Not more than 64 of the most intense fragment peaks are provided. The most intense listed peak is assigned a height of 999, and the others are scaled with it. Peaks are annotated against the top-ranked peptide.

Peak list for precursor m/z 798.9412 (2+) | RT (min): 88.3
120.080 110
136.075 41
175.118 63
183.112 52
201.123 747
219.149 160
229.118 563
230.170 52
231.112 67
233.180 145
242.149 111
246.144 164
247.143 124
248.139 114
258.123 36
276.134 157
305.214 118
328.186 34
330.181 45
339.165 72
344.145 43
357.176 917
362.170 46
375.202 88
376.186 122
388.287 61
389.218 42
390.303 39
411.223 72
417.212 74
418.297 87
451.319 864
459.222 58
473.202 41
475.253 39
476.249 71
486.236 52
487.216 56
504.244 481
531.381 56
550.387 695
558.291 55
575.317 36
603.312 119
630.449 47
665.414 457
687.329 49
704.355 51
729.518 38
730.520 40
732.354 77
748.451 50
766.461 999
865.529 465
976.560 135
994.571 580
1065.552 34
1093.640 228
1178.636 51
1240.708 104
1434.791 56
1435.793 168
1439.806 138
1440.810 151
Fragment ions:
y1 +K(tmtpro): 451.32
y2 +V: 550.39
y3 +D: 665.41
y4 +T: 766.46
y5 +V: 865.53
y6 +E: 994.57
y7 +V: 1093.64
y8 +F: 1240.71
b2 +DL: 229.12
b3 +Q: 357.18
b4 +F: 504.24
b5 +V: 603.31
b6 +E: 732.35
y4-18: 748.45
y6-18: 976.56
b3-18: 339.17
b4-18: 486.24
b4-17: 487.22
a2: 201.12
a4: 476.25
a5: 575.32
a6: 704.36
int(FV-28): 219.15
int(LQ): 242.15
int(FV): 247.14
int(QF-28): 248.14
int(QF): 276.13
int(VEV): 328.19
int(QFV): 375.20
int(FVE): 376.19
int(LQF): 389.22
int(FVEV): 475.25
imm F: 120.08
intact tag: 305.21
Proposed peptide: DLQFVEVTDVK(tmtpro) (firm)
Chemical formula: C66[13C]7H118N14[15N]2O23
Theoretical neutral mass: 1595.8731 Da
Matched intensity: 81%
Cleavages seen: 9 of 10
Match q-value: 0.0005
Protein: Fibronectin (FN1, P02751)
Position in protein: 912-922
Species: Homo sapiens
Order taken from the database: D1-L2

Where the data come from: The sample derives from Homo sapiens. The peptides come from proteins digested with trypsin. These are HCD spectra acquired on Orbitrap Exploris 480.